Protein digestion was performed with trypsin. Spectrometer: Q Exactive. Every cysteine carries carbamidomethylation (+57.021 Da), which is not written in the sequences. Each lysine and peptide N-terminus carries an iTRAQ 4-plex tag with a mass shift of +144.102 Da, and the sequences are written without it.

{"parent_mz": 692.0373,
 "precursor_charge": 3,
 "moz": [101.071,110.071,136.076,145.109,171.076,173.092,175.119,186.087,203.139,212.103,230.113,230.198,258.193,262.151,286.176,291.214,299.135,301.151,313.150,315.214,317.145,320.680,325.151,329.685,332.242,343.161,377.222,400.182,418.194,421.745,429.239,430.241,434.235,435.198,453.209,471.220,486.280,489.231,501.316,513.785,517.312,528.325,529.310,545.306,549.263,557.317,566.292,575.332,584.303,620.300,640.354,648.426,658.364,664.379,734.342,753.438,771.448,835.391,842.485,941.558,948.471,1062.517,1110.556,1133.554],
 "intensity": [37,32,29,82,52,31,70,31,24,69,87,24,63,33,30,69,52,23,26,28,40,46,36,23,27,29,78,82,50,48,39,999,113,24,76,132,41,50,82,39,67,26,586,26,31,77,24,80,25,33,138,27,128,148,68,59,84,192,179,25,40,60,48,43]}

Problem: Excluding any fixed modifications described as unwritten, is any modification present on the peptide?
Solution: No, nothing to report.

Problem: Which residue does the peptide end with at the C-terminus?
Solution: Arginine [R].

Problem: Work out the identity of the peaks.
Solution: y(1) at 175.12; y(4) at 434.24; y(5) at 549.26; y(6) at 620.30; y(7) at 734.34; y(8) at 835.39; y(8)^2+ at 418.19; y(9) at 948.47; y(10) at 1062.52; y(11) at 1133.55; b(3) at 486.28; b(4) at 557.32; b(5) at 658.36; b(6) at 771.45; b(7) at 842.49; b(8) at 941.56; b(5)-H2O at 640.35; b(6)-H2O at 753.44; internal ATL at 286.18; imm Q at 101.07; intact tag at 145.11

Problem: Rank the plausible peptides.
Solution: VQNATLAVANITNADSATR
Confidence: confident

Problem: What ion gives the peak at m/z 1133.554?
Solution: m/z 1133.554 is labelled y(11), which refers to the last 11 residues (ANITNADSATR), charge 1+.

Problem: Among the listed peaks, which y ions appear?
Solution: y1, y4, y5, y6, y7, y8, y9, y10 and y11.

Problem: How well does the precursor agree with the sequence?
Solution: The calculated value is m/z 692.0385, and the resulting error is -1.7 ppm.